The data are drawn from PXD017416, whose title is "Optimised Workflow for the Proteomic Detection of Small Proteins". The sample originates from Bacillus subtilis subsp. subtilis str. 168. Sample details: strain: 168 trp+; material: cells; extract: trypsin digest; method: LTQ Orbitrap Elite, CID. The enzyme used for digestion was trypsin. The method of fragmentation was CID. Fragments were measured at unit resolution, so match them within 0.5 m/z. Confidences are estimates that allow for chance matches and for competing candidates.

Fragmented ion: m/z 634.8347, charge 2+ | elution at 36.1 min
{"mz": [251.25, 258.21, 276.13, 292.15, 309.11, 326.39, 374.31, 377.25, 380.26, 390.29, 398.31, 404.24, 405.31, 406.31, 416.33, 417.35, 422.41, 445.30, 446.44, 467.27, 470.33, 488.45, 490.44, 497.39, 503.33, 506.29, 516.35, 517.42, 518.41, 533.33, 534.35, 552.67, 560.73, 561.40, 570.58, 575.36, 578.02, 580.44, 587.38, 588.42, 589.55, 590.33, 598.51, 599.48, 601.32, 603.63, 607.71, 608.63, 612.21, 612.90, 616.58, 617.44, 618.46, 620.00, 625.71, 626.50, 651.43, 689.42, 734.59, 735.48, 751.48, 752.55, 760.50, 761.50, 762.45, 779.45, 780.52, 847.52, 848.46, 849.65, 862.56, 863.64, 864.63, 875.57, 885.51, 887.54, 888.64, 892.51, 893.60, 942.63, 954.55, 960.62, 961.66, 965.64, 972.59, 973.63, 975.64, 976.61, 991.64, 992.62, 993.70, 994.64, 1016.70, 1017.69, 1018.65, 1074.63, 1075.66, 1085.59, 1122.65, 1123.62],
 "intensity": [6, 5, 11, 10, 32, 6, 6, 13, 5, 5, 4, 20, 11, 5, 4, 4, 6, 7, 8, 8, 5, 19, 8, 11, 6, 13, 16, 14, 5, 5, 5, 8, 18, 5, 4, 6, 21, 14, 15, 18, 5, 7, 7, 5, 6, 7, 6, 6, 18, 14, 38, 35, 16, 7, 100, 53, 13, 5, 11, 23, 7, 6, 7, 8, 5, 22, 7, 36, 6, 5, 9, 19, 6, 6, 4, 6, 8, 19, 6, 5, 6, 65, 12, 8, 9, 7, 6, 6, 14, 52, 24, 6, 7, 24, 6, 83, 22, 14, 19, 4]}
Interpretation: H(+57.02)NLSAAQLTEK (prob. 0.45); (+57.02)-HNLSAAQLTEK (prob. 0.45)
Identified fragments, assuming the first:
276.13	y2 +EK
377.25	y3 +T
490.44	y4 +L
689.42	y6 +AQ
760.50	y7 +A
847.52	y8 +S
960.62	y9 +L
1074.63	y10 +N
309.11	b2 +H(+57.02)N
422.41	b3 +L
580.44	b5 +SA
651.43	b6 +A
779.45	b7 +Q
892.51	b8 +L
497.39	b9²⁺ +T
1122.65	b10 +E
258.21	y2-H2O
942.63	y9-H2O
292.15	b2-NH3
404.24	b3-H2O
761.50	b7-H2O
875.57	b8-NH3
975.64	b9-H2O
751.48	a7
625.71	precursor-H2O²⁺
780.52	b7+i
848.46	y8+i
893.60	b8+i
961.66	y9+i
1075.66	y10+i
1123.62	b10+i